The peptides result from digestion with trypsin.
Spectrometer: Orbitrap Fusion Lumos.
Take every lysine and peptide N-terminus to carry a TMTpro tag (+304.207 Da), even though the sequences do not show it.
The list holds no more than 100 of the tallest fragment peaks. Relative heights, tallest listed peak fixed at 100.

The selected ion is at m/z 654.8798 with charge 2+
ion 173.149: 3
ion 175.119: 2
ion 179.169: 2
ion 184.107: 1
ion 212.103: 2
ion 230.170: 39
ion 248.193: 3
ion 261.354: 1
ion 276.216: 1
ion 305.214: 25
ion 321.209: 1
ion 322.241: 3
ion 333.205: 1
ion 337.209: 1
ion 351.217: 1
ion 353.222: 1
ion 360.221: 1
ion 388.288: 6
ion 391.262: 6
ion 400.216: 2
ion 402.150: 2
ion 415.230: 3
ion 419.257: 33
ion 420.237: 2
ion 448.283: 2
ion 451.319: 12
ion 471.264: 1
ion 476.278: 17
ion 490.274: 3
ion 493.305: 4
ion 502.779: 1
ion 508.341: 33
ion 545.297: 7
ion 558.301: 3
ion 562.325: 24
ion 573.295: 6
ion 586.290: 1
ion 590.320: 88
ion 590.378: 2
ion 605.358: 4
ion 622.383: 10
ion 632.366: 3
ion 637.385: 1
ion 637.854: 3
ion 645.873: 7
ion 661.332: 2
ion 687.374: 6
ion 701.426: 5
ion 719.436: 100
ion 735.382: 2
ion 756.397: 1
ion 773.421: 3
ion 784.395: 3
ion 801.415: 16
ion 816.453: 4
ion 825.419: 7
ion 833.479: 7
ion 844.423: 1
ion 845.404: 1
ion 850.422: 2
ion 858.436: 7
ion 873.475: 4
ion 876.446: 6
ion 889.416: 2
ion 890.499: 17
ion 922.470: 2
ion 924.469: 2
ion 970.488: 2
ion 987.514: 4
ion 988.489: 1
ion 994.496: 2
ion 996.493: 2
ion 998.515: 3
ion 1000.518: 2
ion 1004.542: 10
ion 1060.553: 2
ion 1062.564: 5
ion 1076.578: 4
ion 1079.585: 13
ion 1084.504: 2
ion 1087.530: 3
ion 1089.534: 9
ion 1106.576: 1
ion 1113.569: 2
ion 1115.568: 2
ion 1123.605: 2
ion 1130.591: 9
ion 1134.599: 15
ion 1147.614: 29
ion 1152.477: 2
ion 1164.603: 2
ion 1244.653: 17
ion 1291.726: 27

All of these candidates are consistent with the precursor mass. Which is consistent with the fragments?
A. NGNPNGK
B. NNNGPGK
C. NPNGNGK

NGNPNGK, listed as A.

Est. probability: 0.99
Matched peaks:
719.44,y4
590.32,b3
419.26,b1
508.34,y2
305.21,whole tag
562.33,a3
890.50,y6
476.28,b2
801.42,b5
451.32,y1
622.38,y3
833.48,y5
858.44,b6
645.87,p-H2O++
573.30,b3-NH3
391.26,a1
687.37,b4
701.43,y4-H2O
873.48,y6-NH3
816.45,y5-NH3
605.36,y3-NH3
773.42,a5
784.40,b5-NH3
448.28,a2
212.10,internal NP
184.11,internal NP-CO
360.22,y4++